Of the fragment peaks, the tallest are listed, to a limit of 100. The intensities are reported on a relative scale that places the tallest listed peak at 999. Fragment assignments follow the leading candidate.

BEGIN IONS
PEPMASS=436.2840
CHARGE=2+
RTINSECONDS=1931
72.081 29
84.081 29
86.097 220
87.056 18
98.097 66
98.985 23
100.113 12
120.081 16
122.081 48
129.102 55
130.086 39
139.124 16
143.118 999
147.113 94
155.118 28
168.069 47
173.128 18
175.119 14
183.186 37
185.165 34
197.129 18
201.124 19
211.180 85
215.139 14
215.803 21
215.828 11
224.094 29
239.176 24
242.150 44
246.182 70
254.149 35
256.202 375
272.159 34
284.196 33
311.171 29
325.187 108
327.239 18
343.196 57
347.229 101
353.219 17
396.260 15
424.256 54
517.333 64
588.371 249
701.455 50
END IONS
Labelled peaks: 147.113 = y1, 246.182 = y2, 347.229 = y3, 517.333 = y5, 588.371 = y6, 701.455 = y7, 284.196 = b2, 129.102 = y1-H2O, 130.086 = y1-NH3, 143.118 = a1, 256.202 = a2, 327.239 = a3, 173.128 = internal TV-CO, 197.129 = internal IT-H2O, 201.124 = internal TV, 215.139 = internal IT, 242.150 = internal LAG, 254.149 = internal GIT-H2O, 272.159 = internal GIT, 343.196 = internal AGIT, 72.081 = imm V, 84.081 = imm K-NH3, 86.097 = imm L/I
First choice: [Carbamidomethyl]-LLAGITVK (prob. 90%)
PTMs: carbamidomethylation on the N-terminus | Intensity explained: 78% | Source protein: Titin (Ttn, A2ASS6) | Organism: Mus musculus | Neutral mass: 870.553 Da | Residues the ladder does not order: G4-I5

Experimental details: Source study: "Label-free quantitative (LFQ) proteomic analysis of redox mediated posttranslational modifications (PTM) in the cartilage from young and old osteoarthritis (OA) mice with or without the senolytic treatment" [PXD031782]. Species sampled: Mus musculus. Conditions of this sample: strain: C57BL/6; material: knee joint cartilage; health: osteoarthritis (anterior cruciate ligament transection). The proteins underwent trypsin digestion. These spectra were measured on Q Exactive HF.